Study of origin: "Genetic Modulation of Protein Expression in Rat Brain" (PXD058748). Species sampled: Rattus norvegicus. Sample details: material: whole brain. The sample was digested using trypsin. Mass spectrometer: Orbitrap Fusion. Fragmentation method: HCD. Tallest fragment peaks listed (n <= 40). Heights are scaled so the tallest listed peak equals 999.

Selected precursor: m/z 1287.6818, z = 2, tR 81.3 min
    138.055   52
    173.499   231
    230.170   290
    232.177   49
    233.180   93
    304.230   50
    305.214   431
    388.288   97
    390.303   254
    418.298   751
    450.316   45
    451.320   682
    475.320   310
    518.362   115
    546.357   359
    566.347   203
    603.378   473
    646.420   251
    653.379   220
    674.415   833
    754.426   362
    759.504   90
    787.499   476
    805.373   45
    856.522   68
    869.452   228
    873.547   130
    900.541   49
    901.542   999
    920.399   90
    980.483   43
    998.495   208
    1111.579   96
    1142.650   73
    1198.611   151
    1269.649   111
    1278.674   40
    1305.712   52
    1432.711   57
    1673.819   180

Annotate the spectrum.
305.214	whole tag
390.303	a1
418.298	b1
451.320	y1
475.320	b2
518.362	a3
546.357	b3
566.347	y2
603.378	b4
646.420	a5
653.379	y3
674.415	b5
754.426	y4
759.504	a6
787.499	b6
869.452	y5
873.547	a7
901.542	b7
980.483	y6-H2O
998.495	y6
1111.579	y7
1142.650	b10
1198.611	y8
1269.649	y9
1278.674	p-H2O++
1305.712	b11
1432.711	y10
1673.819	y13

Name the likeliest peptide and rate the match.
#1 (+304.21)-LGAGALNPGSYASLEDTSDK(+304.21) [very strong, 99%]

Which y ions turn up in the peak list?
y1, y2, y3, y4, y5, y6, y7, y8, y9, y10 and y13.

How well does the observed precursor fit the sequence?
With a calculated m/z of 1287.6808, the error comes to +0.8 ppm.

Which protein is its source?
CLIP-associating protein 2 (Clasp2, Q99JD4), residues 401 to 420.